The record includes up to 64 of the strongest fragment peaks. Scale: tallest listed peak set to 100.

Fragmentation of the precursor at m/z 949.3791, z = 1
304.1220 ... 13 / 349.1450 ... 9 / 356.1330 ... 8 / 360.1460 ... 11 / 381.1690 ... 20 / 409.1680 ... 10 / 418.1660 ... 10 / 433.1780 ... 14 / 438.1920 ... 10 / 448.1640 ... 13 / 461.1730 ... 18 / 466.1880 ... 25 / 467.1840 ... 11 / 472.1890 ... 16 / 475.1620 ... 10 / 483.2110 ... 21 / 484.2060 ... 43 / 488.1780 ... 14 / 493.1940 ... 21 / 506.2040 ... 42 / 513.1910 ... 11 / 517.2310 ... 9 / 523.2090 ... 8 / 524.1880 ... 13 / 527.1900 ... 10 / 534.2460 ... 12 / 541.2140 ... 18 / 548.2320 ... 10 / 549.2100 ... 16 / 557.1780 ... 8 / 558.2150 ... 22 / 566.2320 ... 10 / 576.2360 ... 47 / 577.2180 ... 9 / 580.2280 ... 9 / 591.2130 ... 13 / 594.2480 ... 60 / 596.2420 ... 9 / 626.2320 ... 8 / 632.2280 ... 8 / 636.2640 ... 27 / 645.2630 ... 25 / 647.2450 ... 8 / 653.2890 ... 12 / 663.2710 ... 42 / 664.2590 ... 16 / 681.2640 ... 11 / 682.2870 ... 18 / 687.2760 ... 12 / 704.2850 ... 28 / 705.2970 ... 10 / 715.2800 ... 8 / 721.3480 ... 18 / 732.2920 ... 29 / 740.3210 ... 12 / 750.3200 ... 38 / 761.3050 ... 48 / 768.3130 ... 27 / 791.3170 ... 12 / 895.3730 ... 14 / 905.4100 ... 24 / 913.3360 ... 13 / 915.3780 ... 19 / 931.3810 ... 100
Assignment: TSGYGQSSY
Confidence: 99%
Modified residues: none
Elemental formula: C40H56N10O17
Calculated monoisotopic mass: 948.3825 Da
Share of listed intensity explained: 50%
Cleavages seen: 7 of 8
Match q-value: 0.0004
Protein: RNA-binding protein FUS (FUS, P35637)
Residues: 47-55
Residues the ladder does not order: T1-S2
Fragment matches:
931.38 precursor-H2O
594.25 b6
761.31 y7
576.24 b6-H2O
484.21 y4
663.27 b7-H2O
704.29 y6
768.31 b8
466.19 b5
381.17 a4
541.21 y5
664.26 b7-NH3
524.19 y5-NH3
653.29 a7
740.32 a8
467.18 y4-NH3
360.15 GQSS internal
681.26 b7
409.17 b4
438.19 a5
705.30 y6 M+1
349.15 YGQ internal
577.22 b6-NH3
356.13 y3
523.21 y5-H2O

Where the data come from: Source organism: Homo sapiens. Recorded for this sample: material: pleural effusion cells; clinical group: epithelioid malignant pleural mesothelioma; extract: HLA class I peptides (W6/32 immunoprecipitation). Enzyme field: none; sample not digested. The spectra were recorded on Bruker Daltonics timsTOF series.